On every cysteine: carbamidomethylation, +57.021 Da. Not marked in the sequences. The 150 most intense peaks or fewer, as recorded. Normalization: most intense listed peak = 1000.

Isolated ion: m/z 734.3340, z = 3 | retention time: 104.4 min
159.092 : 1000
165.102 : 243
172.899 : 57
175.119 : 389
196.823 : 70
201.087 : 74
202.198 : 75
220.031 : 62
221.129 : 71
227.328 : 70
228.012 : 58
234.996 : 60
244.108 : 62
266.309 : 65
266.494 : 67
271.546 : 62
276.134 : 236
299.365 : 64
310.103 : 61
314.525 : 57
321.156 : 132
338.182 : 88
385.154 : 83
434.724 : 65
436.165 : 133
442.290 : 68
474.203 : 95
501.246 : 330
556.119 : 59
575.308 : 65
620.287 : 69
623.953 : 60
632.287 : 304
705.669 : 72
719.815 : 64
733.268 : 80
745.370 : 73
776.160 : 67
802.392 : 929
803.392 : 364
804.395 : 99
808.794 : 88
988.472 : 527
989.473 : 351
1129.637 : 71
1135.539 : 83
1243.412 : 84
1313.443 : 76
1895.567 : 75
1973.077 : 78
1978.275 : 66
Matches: {"FQCLAEESTFWGLMYYR": "99%"}
Monoisotopic mass: 2199.9758 Da; Error: +2.0 ppm; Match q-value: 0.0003; Precursor neutral mass: 2199.980 Da; Specificity: one end was not made by the enzyme; Residues the ladder does not order: F1-Q2, L4-A5, E6-T9
Identified fragments:
- W immonium, 159.092
- y1, 175.119
- int(AE), 201.087
- int(WG), 244.108
- b2, 276.134
- y2-NH3, 321.156
- y2, 338.182
- b3, 436.165
- int(CLAE), 474.203
- y3, 501.246
- b5, 620.287
- y4, 632.287
- y5, 745.370
- y6, 802.392
- y6 M+1, 803.392
- y6 M+2, 804.395
- y7, 988.472
- y7 M+1, 989.473
- y8, 1135.539

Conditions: Digestion: trypsin. Spectra from Q Exactive.